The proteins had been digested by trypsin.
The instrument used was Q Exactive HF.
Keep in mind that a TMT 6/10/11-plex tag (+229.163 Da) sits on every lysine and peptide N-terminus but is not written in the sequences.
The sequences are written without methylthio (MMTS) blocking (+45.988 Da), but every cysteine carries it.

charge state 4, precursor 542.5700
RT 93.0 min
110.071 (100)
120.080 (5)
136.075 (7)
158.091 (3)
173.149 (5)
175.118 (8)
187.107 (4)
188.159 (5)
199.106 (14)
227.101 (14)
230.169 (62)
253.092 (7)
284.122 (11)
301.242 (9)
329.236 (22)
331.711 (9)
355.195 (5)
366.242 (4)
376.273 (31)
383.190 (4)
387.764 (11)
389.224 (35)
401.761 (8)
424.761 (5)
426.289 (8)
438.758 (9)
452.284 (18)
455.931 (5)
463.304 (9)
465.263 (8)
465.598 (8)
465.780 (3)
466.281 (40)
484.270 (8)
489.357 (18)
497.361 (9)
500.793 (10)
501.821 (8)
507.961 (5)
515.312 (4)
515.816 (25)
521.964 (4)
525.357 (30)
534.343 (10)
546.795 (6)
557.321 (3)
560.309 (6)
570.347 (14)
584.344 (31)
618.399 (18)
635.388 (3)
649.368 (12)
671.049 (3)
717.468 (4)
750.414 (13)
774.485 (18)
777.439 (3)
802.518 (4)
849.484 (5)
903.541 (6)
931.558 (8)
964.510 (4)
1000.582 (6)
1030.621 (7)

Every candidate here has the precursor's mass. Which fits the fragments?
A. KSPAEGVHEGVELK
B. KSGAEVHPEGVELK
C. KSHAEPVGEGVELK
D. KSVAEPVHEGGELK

Choice B (KSGAEVHPEGVELK). The b and y ions that match come to 9 for A, 18 for B, 9 for C and 4 for D.

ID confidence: 99%
Peaks accounted for: y1 376.27, y2 489.36, y3 618.40, y4 717.47, y5 774.49, y7 1000.58, y7++ 500.79, b3++ 366.24, b4 802.52, b4++ 401.76, b5 931.56, b5++ 466.28, b6 1030.62, b6++ 515.82, b7++ 584.34, b9+++ 465.26, b10+++ 484.27, b12+++ 560.31, int PE-CO 199.11, int PE 227.10, int PEG 284.12, int PEGV 383.19, imm. H 110.07, cleaved tag 230.17, b9+++ 13C 465.60